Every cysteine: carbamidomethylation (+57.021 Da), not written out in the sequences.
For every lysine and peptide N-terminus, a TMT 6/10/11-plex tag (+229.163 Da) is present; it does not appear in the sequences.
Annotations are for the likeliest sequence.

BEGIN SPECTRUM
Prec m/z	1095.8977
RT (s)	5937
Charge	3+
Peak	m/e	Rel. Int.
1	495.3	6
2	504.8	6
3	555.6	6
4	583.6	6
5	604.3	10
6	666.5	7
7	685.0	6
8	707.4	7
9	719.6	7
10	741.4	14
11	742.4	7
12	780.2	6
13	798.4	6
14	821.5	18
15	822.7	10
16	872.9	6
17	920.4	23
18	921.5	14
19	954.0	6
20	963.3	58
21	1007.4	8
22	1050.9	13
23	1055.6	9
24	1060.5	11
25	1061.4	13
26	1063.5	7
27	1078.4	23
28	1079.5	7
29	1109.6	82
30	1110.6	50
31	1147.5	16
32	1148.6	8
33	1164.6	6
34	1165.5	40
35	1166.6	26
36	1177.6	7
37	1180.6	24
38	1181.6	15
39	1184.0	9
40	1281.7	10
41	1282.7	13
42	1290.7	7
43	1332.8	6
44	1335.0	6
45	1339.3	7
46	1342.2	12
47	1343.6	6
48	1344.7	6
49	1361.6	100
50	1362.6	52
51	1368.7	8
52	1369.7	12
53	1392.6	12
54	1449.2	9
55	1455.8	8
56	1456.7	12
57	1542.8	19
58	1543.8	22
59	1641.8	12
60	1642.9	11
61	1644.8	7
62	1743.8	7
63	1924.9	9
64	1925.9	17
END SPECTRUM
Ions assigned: 1361.6 is b13; 1109.6 is y10; 963.3 is y19 2+; 1362.6 is b13 M+1; 1110.6 is y10 M+1; 1165.5 is b11; 1166.6 is b11 M+1; 1180.6 is y11; 1078.4 is b10; 920.4 is b8; 1543.8 is y15 M+1; 1542.8 is y15; 821.5 is y16 2+ or b7; 1147.5 is b11-H2O; 1181.6 is y11 M+1; 921.5 is b8 M+1; 741.4 is y6; 1392.6 is b28 2+; 1641.8 is y16; 1060.5 is b10-H2O; 1642.9 is y16 M+1; 1281.7 is y12; 604.3 is y5; 1924.9 is y19; 1449.2 is b29 2+; 1184.0 is y24 2+; 1148.6 is b11-H2O M+1; 1007.4 is b9; 1368.7 is y13; 1455.8 is y14; 1743.8 is b17; 1644.8 is b16; 707.4 is b5; 1079.5 is b10 M+1; 742.4 is y6 M+1; 1344.7 is b13-NH3; 1332.8 is b27-H2O 2+; 954.0 is y19-H2O 2+; 1343.6 is b13-H2O; 685.0 is y13 2+; 872.9 is b17 2+
Proposed sequence: SSSSEGGVSASPVPSVVSSSTAPSALHTLQSR 99%
Modifications: only the fixed ones
Explained intensity: 80%
Cleavages seen: 17 of 31
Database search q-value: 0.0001
Protein: KAT8 regulatory NSL complex subunit 3 (KANSL3, Q9P2N6)
Location: 700-731
Observed mass: 3284.671 Da

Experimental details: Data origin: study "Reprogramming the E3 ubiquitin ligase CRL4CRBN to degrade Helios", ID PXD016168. The sample material stems from Homo sapiens. The enzyme used for digestion was trypsin. Mass spectrometer: Orbitrap Fusion Lumos. Fragmentation method: CID. Fragment m/z values are accurate only to about 0.5.